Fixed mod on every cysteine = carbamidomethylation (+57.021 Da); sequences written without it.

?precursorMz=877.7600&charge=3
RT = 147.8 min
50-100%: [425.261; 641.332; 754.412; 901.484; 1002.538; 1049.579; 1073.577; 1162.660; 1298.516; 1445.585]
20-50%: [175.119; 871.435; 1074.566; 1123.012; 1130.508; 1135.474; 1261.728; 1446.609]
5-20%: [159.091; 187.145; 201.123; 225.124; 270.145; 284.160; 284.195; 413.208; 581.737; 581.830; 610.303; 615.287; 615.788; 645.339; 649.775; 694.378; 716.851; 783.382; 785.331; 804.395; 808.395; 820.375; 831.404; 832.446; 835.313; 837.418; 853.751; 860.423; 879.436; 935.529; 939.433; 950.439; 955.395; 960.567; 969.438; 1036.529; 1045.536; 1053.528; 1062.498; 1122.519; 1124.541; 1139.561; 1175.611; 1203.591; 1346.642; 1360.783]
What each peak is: 1073.577 = y9 | 1002.538 = y8 | 1298.516 = b10 | 754.412 = y6 | 901.484 = y7 | 1445.585 = b11 | 641.332 = y5 | 425.261 = y3 | 1135.474 = b9 | 175.119 = y1 | 955.395 = b8-NH3 | 284.160 = b2 | 413.208 = b3 | 939.433 = b15^2+ | 649.775 = b10^2+ | 615.287 = b5-H2O
Rank 1: [Acetyl]-LQEGYDHSYYFIATFITDHIR
Posterior probability: 0.99
PTMs: acetylation on the N-terminus
Chemical formula: C123H171N29O36
Theoretical neutral mass: 2630.2442 Da
Backbone bonds with an ion: 12 of 20
Organism: Homo sapiens
Precursor neutral mass: 2630.258 Da
Residues the ladder does not order: L1-Q2, G4-Y9, T17-D18, H19-I20

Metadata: The biological source of the sample is Homo sapiens. The sample: material: monocyte culture supernatant (secretome); method: SDS-PAGE in-gel digest, nanoLC-MS/MS Q Exactive HCD, label-free. For digestion, trypsin was used. Peptide fragmentation: HCD.